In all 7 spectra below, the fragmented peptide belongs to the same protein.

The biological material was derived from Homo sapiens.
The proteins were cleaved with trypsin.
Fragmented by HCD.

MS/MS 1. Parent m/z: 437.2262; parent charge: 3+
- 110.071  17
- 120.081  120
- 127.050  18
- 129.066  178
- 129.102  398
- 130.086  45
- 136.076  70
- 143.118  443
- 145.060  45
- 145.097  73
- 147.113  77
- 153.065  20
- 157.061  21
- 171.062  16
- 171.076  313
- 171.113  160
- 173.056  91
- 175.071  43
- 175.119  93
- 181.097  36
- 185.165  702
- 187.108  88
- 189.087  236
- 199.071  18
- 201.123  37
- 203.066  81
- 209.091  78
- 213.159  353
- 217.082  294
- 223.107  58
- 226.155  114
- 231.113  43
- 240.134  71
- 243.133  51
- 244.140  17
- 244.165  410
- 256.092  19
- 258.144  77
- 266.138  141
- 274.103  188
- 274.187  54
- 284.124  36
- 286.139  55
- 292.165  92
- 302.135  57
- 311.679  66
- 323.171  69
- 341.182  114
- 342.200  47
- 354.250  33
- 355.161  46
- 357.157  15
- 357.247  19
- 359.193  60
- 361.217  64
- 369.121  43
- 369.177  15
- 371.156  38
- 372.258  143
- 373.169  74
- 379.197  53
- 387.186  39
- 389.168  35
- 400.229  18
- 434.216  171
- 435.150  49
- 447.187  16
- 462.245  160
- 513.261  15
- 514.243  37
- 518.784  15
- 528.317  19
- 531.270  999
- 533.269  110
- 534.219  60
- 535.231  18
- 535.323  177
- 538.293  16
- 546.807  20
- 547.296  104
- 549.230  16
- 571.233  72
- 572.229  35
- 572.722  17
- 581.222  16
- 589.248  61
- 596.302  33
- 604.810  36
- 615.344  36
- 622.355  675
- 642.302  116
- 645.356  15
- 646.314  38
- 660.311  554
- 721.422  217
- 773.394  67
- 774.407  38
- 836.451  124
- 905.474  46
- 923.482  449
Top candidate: TDGISN[Deamidated]VSYKPK, almost certain
Peak identities: [(622.355, "y5"), (923.482, "y8"), (244.165, "y2"), (129.102, "y1-H2O"), (217.082, "b2"), (189.087, "a2"), (721.422, "y6"), (274.103, "b3"), (535.323, "y4"), (462.245, "y8 2+"), (372.258, "y3"), (836.451, "y7"), (226.155, "y2-H2O"), (547.296, "y10 2+"), (258.144, "internal GIS"), (147.113, "y1"), (373.169, "internal DGIS"), (571.233, "b6-H2O"), (240.134, "internal GIS-H2O"), (136.076, "Imm-Y"), (311.679, "y5 2+"), (361.217, "y6 2+"), (589.248, "b6"), (359.193, "a4"), (302.135, "internal SN[Deamidated]V"), (286.139, "internal DGI"), (379.197, "internal SYK"), (905.474, "y8-H2O"), (130.086, "y1-NH3"), (387.186, "b4"), (604.810, "y11 2+"), (284.124, "internal SN[Deamidated]V-H2O"), (389.168, "internal SN[Deamidated]VS"), (354.250, "y3-H2O"), (596.302, "y11-NH3 2+"), (256.092, "b3-H2O"), (199.071, "b2-H2O"), (538.293, "y10-H2O 2+"), (369.177, "b4-H2O"), (518.784, "y9 2+")]

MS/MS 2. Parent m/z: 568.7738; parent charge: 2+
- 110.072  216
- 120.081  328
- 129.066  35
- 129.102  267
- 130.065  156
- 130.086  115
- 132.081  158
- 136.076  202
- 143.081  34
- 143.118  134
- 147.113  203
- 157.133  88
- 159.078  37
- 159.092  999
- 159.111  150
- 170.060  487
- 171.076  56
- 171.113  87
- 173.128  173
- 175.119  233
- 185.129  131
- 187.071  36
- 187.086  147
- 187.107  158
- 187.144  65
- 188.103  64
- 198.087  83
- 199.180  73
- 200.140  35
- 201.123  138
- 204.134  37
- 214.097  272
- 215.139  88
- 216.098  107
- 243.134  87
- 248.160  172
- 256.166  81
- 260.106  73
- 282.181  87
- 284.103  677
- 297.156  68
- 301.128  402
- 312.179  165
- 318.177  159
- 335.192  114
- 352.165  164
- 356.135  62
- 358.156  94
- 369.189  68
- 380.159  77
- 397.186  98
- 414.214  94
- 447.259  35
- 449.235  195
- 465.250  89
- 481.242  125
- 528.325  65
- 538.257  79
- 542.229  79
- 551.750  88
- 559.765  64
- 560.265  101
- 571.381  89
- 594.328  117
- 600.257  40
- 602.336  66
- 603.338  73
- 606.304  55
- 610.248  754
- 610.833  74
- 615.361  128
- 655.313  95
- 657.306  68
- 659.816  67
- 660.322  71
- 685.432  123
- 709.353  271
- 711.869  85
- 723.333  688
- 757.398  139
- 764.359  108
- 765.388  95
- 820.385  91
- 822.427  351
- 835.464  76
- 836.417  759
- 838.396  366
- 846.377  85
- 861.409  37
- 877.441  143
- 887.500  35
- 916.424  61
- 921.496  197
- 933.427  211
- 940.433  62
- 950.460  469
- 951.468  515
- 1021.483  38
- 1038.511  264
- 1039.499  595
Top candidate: WNLLC[Carbamidomethyl]N[Deamidated]STK, almost certain
Peak identities: [(159.092, "Imm-W"), (836.417, "y7"), (610.248, "y5"), (723.333, "y6"), (284.103, "b2-NH3"), (951.468, "y8 iso1"), (950.460, "y8"), (301.128, "b2"), (129.102, "y1-H2O"), (933.427, "y8-NH3"), (147.113, "y1"), (248.160, "y2"), (130.086, "y1-NH3"), (335.192, "y3"), (560.265, "p-NH3 2+"), (397.186, "b3-NH3"), (414.214, "b3"), (559.765, "p-H2O 2+")]

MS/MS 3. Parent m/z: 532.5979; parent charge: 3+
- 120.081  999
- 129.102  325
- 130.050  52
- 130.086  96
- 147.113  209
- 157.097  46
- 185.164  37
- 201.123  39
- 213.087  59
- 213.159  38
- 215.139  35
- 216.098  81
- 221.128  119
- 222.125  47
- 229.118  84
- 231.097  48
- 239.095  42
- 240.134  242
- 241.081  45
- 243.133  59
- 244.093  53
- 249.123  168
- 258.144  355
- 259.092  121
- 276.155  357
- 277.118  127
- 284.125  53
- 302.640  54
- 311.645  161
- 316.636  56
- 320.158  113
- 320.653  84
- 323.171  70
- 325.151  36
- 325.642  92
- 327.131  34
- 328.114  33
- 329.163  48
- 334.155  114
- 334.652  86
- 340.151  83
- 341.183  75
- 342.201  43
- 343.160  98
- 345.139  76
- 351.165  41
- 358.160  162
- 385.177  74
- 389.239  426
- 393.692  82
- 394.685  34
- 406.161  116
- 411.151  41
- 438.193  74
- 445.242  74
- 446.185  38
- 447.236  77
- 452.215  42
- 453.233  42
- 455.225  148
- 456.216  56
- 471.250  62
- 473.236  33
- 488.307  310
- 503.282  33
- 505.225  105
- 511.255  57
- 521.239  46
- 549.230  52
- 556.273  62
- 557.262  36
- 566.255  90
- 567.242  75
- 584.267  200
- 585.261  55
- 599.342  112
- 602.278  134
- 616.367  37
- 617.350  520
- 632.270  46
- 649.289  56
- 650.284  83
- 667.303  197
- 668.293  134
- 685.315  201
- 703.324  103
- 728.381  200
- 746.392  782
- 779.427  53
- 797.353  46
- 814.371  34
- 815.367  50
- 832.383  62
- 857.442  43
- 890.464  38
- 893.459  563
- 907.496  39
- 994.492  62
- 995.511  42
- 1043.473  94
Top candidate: EKTNETFEEVIEK, almost certain
Peak identities: [(120.081, "Imm-F"), (746.392, "y6"), (893.459, "y7"), (617.350, "y5"), (389.239, "y3"), (276.155, "y2"), (258.144, "b2"), (129.102, "y1-H2O"), (488.307, "y4"), (240.134, "b2-H2O"), (147.113, "y1"), (685.315, "b6-H2O"), (584.267, "b5-H2O"), (728.381, "y6-H2O"), (249.123, "internal TF"), (358.160, "internal EEV"), (455.225, "b4-H2O"), (602.278, "b5"), (277.118, "internal FE"), (259.092, "internal EE"), (221.128, "internal TF-CO"), (406.161, "internal FEE"), (599.342, "y5-H2O"), (505.225, "internal FEEV"), (703.324, "b6"), (343.160, "b6-H2O 2+"), (130.086, "y1-NH3"), (229.118, "internal EV"), (340.151, "internal EEV-H2O"), (216.098, "internal TN"), (447.236, "y7 2+"), (345.139, "internal TNE"), (341.183, "b3-H2O"), (445.242, "a4"), (832.383, "b7-H2O"), (213.087, "internal ET-H2O"), (243.133, "internal IE"), (244.093, "internal NE"), (231.097, "internal ET"), (241.081, "internal EE-H2O"), (342.201, "internal EVI"), (201.123, "internal EV-CO"), (446.185, "internal TNET"), (213.159, "internal VI"), (185.164, "internal VI-CO"), (215.139, "internal IE-CO"), (327.131, "internal TNE-H2O"), (473.236, "b4")]

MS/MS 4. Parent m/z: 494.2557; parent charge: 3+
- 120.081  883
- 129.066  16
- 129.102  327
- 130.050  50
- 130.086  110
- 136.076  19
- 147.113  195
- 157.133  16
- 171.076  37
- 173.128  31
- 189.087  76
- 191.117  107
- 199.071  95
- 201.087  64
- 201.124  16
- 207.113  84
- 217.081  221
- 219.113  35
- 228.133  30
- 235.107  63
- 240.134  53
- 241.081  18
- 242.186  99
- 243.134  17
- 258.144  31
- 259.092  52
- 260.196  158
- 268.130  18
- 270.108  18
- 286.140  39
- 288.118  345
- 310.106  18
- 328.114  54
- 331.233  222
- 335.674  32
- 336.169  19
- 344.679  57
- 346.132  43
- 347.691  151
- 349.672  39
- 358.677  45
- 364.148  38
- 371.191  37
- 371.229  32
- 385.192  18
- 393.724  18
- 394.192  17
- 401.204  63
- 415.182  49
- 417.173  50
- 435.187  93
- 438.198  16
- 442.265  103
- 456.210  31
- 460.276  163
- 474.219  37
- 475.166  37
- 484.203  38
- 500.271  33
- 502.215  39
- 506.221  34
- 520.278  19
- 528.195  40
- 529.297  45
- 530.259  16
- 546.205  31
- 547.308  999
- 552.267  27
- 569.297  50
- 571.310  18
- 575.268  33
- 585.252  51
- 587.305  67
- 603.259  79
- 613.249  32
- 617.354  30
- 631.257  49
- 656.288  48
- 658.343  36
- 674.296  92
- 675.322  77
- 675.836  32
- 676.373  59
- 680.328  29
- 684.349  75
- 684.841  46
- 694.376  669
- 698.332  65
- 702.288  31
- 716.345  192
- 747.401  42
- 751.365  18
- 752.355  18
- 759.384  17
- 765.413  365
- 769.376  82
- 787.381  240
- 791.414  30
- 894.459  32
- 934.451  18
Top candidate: IKEESEAFSEALK, almost certain
Peak identities: [(547.308, "y5"), (120.081, "Imm-F"), (694.376, "y6"), (765.413, "y7"), (288.118, "internal SEA"), (129.102, "y1-H2O"), (787.381, "b7"), (331.233, "y3"), (217.081, "internal ES"), (147.113, "y1"), (716.345, "b6"), (460.276, "y4"), (260.196, "y2"), (347.691, "y6 2+"), (130.086, "y1-NH3"), (191.117, "internal AF-CO"), (442.265, "y4-H2O"), (242.186, "b2"), (199.071, "internal ES-H2O"), (435.187, "internal SEAF"), (207.113, "internal FS-CO"), (769.376, "b7-H2O"), (189.087, "internal ES-CO"), (587.305, "b5"), (698.332, "b6-H2O"), (201.087, "internal EA"), (401.204, "internal SEAL"), (235.107, "internal FS"), (676.373, "y6-H2O"), (240.134, "internal KE-H2O"), (259.092, "internal EE"), (569.297, "b5-H2O"), (529.297, "y5-H2O"), (358.677, "b6 2+"), (747.401, "y7-H2O"), (349.672, "b6-H2O 2+"), (364.148, "internal FSE"), (475.166, "internal EESE"), (474.219, "internal KEES"), (219.113, "internal AF"), (500.271, "b4"), (371.229, "b3"), (894.459, "y8"), (258.144, "internal KE"), (934.451, "b8"), (385.192, "b7-H2O 2+"), (270.108, "internal SEA-H2O"), (241.081, "internal EE-H2O"), (394.192, "b7 2+"), (759.384, "a7")]

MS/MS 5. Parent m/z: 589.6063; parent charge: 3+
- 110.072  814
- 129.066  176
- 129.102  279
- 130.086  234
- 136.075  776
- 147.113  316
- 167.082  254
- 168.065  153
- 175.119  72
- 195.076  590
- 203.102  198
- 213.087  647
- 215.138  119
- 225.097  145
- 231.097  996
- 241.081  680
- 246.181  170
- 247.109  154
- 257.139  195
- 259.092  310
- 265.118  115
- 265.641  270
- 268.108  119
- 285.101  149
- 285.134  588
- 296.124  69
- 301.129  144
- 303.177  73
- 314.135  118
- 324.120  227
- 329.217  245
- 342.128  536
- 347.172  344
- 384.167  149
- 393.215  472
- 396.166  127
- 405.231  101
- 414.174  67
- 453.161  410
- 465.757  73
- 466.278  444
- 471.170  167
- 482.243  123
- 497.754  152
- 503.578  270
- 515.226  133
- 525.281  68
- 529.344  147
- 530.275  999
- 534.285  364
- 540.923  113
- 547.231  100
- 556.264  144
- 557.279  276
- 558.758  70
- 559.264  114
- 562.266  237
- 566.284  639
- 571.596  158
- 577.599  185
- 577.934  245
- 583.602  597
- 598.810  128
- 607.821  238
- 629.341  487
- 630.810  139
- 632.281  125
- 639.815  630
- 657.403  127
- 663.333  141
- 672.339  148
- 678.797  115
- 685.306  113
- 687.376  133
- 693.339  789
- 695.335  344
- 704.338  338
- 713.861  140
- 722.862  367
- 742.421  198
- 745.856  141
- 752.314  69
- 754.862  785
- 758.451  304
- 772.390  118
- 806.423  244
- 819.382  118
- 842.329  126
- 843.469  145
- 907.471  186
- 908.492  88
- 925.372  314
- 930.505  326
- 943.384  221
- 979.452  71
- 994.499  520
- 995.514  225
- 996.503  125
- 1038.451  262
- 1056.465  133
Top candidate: EETEFHSTLYHM[Oxidation]VK, almost certain
Peak identities: [(530.275, "y4"), (231.097, "a2"), (110.072, "Imm-H"), (693.339, "y5"), (754.862, "y12 2+"), (136.075, "Imm-Y"), (241.081, "b2-H2O"), (566.284, "y9 2+"), (639.815, "y10 2+"), (583.602, "p-H2O 3+"), (285.134, "internal FH"), (342.128, "b3-H2O"), (994.499, "y8"), (629.341, "y5-CH4SO"), (393.215, "y3"), (466.278, "y4-CH4SO"), (722.862, "y12-CH4SO 2+"), (534.285, "y9-CH4SO 2+"), (347.172, "y5 2+"), (695.335, "y11-H2O 2+"), (704.338, "y11 2+"), (930.505, "y8-CH4SO"), (147.113, "y1"), (259.092, "b2"), (129.102, "y1-H2O"), (557.279, "y9-H2O 2+"), (503.578, "y12 3+"), (265.641, "y4 2+"), (329.217, "y3-CH4SO"), (806.423, "y6"), (607.821, "y10-CH4SO 2+"), (130.086, "y1-NH3"), (943.384, "b8-H2O"), (742.421, "y6-CH4SO"), (257.139, "internal FH-CO"), (907.471, "y7"), (246.181, "y2"), (471.170, "b4-H2O"), (247.109, "internal M[Oxidation]V"), (497.754, "y8 2+"), (285.101, "internal HM[Oxidation]"), (384.167, "internal HM[Oxidation]V"), (672.339, "y11-CH4SO 2+"), (843.469, "y7-CH4SO"), (225.097, "internal HS"), (301.129, "internal YH"), (745.856, "y12-H2O 2+"), (630.810, "y10-H2O 2+"), (1056.465, "b9-H2O"), (515.226, "internal TEFH"), (396.166, "internal EFH-H2O"), (842.329, "b7-H2O"), (215.138, "internal TL"), (819.382, "y13 2+"), (678.797, "b11-H2O 2+"), (547.231, "internal YHM[Oxidation]V"), (465.757, "y8-CH4SO 2+"), (752.314, "b12-H2O 2+"), (414.174, "internal EFH")]

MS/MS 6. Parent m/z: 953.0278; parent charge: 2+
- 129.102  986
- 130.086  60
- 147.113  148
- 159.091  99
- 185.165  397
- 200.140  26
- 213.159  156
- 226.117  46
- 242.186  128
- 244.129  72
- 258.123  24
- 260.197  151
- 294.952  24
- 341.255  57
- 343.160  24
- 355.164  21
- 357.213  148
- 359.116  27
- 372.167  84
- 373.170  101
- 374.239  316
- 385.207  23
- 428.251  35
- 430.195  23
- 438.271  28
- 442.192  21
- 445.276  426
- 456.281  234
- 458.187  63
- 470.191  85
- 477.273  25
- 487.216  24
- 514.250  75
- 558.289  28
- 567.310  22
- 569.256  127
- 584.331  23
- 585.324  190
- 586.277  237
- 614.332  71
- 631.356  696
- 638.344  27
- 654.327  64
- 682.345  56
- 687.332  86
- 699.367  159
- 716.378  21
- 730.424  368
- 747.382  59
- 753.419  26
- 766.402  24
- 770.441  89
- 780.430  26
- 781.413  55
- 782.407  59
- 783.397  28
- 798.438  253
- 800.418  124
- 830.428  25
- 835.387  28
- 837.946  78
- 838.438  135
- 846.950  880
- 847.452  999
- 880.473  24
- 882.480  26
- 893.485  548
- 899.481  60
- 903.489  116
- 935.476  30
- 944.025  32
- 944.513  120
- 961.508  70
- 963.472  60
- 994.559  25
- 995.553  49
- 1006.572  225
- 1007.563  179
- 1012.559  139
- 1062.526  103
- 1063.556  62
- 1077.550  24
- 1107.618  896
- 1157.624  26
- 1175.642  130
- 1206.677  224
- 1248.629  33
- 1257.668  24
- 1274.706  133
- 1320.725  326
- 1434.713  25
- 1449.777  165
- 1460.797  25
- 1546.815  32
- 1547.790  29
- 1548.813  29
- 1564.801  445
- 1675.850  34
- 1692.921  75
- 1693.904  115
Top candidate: VIKDENVTLYVWANLK, almost certain
Peak identities: [(847.452, "y14 2+ iso1"), (129.102, "y1-H2O"), (1107.618, "y9"), (846.950, "y14 2+"), (631.356, "y5"), (893.485, "y7"), (1564.801, "y13"), (445.276, "y4"), (185.165, "a2"), (730.424, "y6"), (1320.725, "y11"), (374.239, "y3"), (798.438, "b7"), (456.281, "b4"), (1006.572, "y8"), (1206.677, "y10"), (585.324, "b5"), (1449.777, "y12"), (699.367, "b6"), (213.159, "b2"), (260.197, "y2"), (147.113, "y1"), (357.213, "y3-NH3"), (1012.559, "b9"), (838.438, "y14-NH3 2+"), (1274.706, "b11"), (242.186, "y2-H2O"), (944.513, "p-NH3 2+"), (903.489, "y15 2+"), (373.170, "internal KDE"), (159.091, "Imm-W"), (770.441, "a7"), (372.167, "internal WAN"), (837.946, "y14-H2O 2+"), (244.129, "internal KD"), (614.332, "y5-NH3"), (458.187, "internal DENV"), (899.481, "b8"), (130.086, "y1-NH3"), (341.255, "b3"), (682.345, "b6-NH3"), (781.413, "b7-NH3"), (428.251, "y4-NH3"), (944.025, "p-H2O 2+"), (438.271, "b4-H2O"), (1157.624, "b10-H2O"), (780.430, "b7-H2O"), (994.559, "b9-H2O"), (477.273, "internal VTLY"), (487.216, "internal KDEN"), (343.160, "internal ENV"), (258.123, "internal WA"), (1257.668, "b11-NH3"), (567.310, "b5-H2O"), (716.378, "y12-H2O 2+")]

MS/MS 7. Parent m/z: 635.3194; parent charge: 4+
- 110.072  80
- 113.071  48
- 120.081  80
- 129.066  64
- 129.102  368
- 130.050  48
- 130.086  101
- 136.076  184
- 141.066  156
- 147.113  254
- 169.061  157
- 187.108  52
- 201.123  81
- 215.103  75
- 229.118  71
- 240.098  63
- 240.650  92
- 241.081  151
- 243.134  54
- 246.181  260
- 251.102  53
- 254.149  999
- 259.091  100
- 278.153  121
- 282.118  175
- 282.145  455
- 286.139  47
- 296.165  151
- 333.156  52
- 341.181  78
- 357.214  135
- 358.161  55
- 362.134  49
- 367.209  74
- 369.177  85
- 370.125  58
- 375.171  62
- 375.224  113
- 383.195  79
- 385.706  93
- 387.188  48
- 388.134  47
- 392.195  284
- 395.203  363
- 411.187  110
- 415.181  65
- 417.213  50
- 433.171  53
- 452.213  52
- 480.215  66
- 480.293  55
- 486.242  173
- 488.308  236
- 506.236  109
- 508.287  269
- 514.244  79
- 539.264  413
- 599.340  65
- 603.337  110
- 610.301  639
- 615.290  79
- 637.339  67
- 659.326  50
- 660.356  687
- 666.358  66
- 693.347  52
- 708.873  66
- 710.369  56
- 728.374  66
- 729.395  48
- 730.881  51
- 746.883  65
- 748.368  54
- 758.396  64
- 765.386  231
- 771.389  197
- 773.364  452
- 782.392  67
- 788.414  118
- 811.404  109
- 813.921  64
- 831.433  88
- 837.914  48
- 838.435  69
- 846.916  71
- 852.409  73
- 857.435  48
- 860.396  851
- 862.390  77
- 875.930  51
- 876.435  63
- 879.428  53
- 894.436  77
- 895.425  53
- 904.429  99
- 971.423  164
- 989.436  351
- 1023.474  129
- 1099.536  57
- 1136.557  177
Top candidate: GSHLIQEEEIKVEEEQGDIEVK, almost certain
Peak identities: [(660.356, "y6"), (129.102, "y1-H2O"), (395.203, "b4"), (508.287, "b5"), (246.181, "y2"), (147.113, "y1"), (488.308, "y4"), (765.386, "b7"), (771.389, "y7-NH3"), (1136.557, "b10"), (282.118, "b3"), (357.214, "y3-H2O"), (1023.474, "b9"), (788.414, "y7"), (375.224, "y3"), (603.337, "y5"), (811.404, "b14 2+"), (130.086, "y1-NH3"), (385.706, "y7-H2O 2+"), (110.072, "Imm-H"), (383.195, "b7 2+"), (894.436, "b8"), (367.209, "a4"), (415.181, "internal GDIE"), (746.883, "b13 2+"), (813.921, "y14-H2O 2+"), (758.396, "y13 2+"), (876.435, "b15 2+ iso1"), (370.125, "internal EEE-H2O"), (358.161, "internal VEE"), (480.293, "a5"), (748.368, "b7-NH3"), (693.347, "y12-NH3 2+"), (875.930, "b15 2+"), (286.139, "internal GDI"), (388.134, "internal EEE")]

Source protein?
Dynein axonemal intermediate chain 7 (DNAI7, Q6TDU7).

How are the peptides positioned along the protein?
EKTNETFEEVIEK (122-134), VIKDENVTLYVWANLK (205-220), GSHLIQEEEIKVEEEQGDIEVK (306-327), TDGISNVSYKPK (465-476), WNLLCNSTK (613-621), IKEESEAFSEALK (655-667), EETEFHSTLYHMVK (668-681).

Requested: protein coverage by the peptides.
Residue count: 99 covered of 716 total (14%).